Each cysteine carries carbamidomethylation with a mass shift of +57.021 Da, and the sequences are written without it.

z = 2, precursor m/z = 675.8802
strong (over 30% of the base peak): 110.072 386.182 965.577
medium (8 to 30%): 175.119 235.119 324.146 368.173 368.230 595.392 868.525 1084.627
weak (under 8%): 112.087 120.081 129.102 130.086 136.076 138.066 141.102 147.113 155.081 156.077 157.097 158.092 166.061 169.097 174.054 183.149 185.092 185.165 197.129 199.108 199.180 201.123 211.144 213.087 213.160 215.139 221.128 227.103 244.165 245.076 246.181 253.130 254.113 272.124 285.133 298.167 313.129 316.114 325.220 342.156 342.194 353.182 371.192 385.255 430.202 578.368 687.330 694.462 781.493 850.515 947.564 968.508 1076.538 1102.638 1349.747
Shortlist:
* TFHPSSVPLPLR: 99%
Elemental formula: C63H99N17O16 | Monoisotopic mass: 1349.7456 Da | Explained intensity: 79% | Bond coverage: 8 of 11
Explained peaks: {"Imm-H": 110.072, "Imm-R-NH3": 112.087, "Imm-F": 120.081, "int. PS-CO": 157.097, "y1-NH3": 158.092, "y1": 175.119, "int. PL-CO": 183.149, "int. PS": 185.092, "int. VP": 197.129, "int. PL": 211.144, "a2": 221.128, "int. HP": 235.119, "int. PSS-H2O": 254.113, "int. PSS": 272.124, "int. FH": 285.133, "b3-H2O": 368.173, "y3-NH3": 368.230, "int. PSSV": 371.192, "y3": 385.255, "b3": 386.182, "y5-NH3": 578.368, "y5": 595.392, "y6": 694.462, "y7": 781.493, "y8-H2O": 850.515, "y8": 868.525, "y9-H2O": 947.564, "y9": 965.577, "y10-H2O": 1084.627, "y10": 1102.638}

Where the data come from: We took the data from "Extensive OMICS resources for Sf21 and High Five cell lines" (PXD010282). The study covers Spodoptera frugiperda and Trichoplusia ni. Sample details: strain: Sf21; material: cells; extract: tryptic peptides, high pH reversed-phase prefractionated; method: MaxQuant Andromeda peak list, HCD FTMS. Protein cleavage by trypsin. Fragment peaks have been charge-reduced to 1+ wherever their charge could be determined.